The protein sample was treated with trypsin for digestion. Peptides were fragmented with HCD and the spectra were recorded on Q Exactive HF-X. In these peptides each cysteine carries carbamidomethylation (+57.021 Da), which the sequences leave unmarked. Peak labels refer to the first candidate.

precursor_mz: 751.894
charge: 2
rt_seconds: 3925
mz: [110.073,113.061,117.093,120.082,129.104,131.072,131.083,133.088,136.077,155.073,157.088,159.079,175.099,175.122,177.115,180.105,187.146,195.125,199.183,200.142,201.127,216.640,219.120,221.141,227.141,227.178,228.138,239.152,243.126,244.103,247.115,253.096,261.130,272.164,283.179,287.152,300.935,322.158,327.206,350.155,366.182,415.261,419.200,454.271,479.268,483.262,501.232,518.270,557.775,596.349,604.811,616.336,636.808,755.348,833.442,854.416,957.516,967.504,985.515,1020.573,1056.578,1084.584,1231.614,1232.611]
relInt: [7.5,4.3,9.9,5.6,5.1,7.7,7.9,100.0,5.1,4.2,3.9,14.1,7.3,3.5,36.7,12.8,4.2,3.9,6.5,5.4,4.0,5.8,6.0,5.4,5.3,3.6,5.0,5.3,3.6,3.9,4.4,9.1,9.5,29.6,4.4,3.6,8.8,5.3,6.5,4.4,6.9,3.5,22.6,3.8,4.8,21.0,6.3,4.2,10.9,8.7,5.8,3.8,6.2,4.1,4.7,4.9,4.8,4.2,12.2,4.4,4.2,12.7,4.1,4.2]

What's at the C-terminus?
V, valine.

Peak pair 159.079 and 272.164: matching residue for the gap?
A residue mass of 113.084, that of leucine or isoleucine (L/I), matches the observed gap of 113.085.

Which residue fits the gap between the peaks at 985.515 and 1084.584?
gap=99.069; residue=valine (V); residue mass=99.068

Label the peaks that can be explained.
y4 483.26 | y5 +I 596.35 | y8 +M[Oxidation]EL 985.52 | y9 +V 1084.58 | y10 +M[Oxidation] 1231.61 | b2 +SA 159.08 | b3 +L 272.16 | b4 +M[Oxidation] 419.20 | b5 +V 518.27 | b11++ 636.81 | y8-H2O 967.50 | b5-CH4SO 454.27 | a2 131.08 | IHD internal 366.18 | LIHD internal 479.27 | immonium H 110.07 | y10 13C 1232.61

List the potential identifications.
SALM[Oxidation]VM[Oxidation]ELIHDLV
Confidence: 99%
Next best: none

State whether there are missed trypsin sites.
No.

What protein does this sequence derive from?
5'-methylthioadenosine/S-adenosylhomocysteine nucleosidase (mtnN, A0A2R8A188, Carnobacterium divergens), residues 218 to 230.

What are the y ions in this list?
y4, y5, y8, y9 and y10.